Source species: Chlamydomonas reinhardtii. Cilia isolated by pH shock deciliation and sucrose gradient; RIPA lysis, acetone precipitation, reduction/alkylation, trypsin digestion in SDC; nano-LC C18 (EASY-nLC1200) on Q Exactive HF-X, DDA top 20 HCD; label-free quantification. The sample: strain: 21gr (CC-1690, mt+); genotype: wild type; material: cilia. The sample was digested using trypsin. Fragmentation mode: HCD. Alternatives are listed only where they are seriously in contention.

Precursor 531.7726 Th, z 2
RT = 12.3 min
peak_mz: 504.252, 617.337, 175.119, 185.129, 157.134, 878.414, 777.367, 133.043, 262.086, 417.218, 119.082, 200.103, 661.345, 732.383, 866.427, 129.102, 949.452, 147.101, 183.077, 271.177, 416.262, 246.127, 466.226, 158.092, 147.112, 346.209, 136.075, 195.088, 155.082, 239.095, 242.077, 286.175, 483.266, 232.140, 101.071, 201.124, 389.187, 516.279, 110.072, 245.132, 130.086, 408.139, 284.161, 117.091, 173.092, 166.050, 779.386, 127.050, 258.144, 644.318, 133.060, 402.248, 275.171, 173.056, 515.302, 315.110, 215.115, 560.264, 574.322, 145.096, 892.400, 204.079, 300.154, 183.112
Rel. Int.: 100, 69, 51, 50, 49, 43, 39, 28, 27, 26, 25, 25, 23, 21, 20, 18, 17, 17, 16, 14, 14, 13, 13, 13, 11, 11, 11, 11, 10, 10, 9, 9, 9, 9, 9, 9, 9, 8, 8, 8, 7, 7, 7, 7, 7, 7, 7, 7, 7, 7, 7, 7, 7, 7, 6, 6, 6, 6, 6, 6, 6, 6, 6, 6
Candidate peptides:
1) LATC[Carbamidomethyl]LSGQGR, 0.99
Mods: carbamidomethylation on C4; Precursor mass error: +1.8 ppm; Matched intensity: 59%; Source protein: AAA+ ATPase domain-containing protein (CHLRE_17g747247v5, A0A2K3CS49)
Peak identities:
mz,ion
101.07,imm. Q
133.04,imm. C(cam)
145.10,AT-CO internal
155.08,AT-H2O internal
157.13,a2
158.09,y1-NH3
173.09,AT internal
175.12,y1
183.11,LS-H2O internal
185.13,b2
201.12,LS internal
215.12,y2-NH3
232.14,y2
258.14,LSG internal
262.09,TC[Carbamidomethyl] internal
286.18,b3
389.19,y7++
417.22,y4
466.23,y9-H2O++
504.25,y5
617.34,y6
777.37,y7
878.41,y8
949.45,y9